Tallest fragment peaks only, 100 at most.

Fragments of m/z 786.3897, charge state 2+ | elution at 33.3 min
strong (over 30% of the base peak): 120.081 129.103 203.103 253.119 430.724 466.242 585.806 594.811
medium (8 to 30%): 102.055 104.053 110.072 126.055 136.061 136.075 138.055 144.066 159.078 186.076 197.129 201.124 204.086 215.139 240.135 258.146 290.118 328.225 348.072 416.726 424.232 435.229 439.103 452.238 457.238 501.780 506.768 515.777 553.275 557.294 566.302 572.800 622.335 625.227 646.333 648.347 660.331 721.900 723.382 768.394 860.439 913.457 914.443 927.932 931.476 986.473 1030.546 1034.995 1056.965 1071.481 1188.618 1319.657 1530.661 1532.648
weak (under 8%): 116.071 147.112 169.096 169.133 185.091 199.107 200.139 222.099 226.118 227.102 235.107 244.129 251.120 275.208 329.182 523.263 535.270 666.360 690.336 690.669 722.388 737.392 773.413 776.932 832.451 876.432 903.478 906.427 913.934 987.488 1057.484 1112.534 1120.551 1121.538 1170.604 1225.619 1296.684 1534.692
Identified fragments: y2 at 253.12, y11 at 1120.55, b2 at 159.08, b3 at 258.15, b6 at 553.28, b7 at 666.36, b8 at 723.38, b9 at 860.44, b9++ at 430.72, b10 at 931.48, b10++ at 466.24, b11 at 1030.55, b11++ at 515.78, b12++ at 566.30, b13 at 1188.62, b13++ at 594.81, b14 at 1319.66, b14++ at 660.33, y2-H2O at 235.11, b3-H2O at 240.14, b7-H2O at 648.35, b10-H2O++ at 457.24, b11-H2O++ at 506.77, b12-H2O++ at 557.29, b13-H2O at 1170.60, b13-H2O++ at 585.81, a9 at 832.45, a10 at 903.48, int. TI-H2O at 197.13, int. VT at 201.12, int. TI at 215.14, int. TGM at 290.12, int. AVTG at 329.18, imm. M at 104.05, imm. H at 110.07, imm. F at 120.08
Ranked matches:
1) SAVGHTIGHAVTGMFS (confidence 99%)
Modified residues: none | Theoretical neutral mass: 1570.7562 Da | Mass error: +5.5 ppm | Matched intensity: 52% | Bonds covered: 12 of 15 | Organism: Diaphorina citri | Measured neutral mass: 1570.765 Da

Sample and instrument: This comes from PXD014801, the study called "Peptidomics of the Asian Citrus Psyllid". Sample: Diaphorina citri. These peptides were analyzed without prior protease digestion. Instrument: Orbitrap Fusion Lumos.